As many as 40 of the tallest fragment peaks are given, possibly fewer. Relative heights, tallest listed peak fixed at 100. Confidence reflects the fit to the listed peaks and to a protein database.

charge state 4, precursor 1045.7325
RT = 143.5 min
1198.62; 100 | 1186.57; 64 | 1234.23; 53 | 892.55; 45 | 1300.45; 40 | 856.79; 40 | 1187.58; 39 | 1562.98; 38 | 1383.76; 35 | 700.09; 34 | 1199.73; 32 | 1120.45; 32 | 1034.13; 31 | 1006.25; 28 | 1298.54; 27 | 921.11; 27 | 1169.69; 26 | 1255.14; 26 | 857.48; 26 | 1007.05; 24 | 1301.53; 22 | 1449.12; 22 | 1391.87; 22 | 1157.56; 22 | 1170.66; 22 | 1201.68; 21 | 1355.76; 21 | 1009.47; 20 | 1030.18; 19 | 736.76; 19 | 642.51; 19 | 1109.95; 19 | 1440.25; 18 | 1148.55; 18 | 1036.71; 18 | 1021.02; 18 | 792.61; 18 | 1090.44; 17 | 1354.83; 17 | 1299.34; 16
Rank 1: [TMT6plex]-DEQEETPEIIEQIPASESNVEEM[Oxidation]AQAAESQANDVGF
Reliability: low, 50%
Runners-up: [TMT6plex]-DEQEETPEIIEQIP[Oxidation]ASESNVEEMAQAAESQANDVGF (very low, 5%)
Peaks accounted for for the leading candidate: {"b9": 1300.45, "b13^2+": 892.55, "y11-H2O": 1090.44, "b22-H2O^2+": 1354.83, "b9 isotope": 1301.53}

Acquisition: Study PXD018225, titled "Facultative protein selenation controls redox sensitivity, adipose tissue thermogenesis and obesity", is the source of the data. Derived from Mus musculus. Protein cleavage by trypsin. Acquisition: CID on LTQ Orbitrap Velos. Fragments were measured at unit resolution, so match them within 0.5 m/z.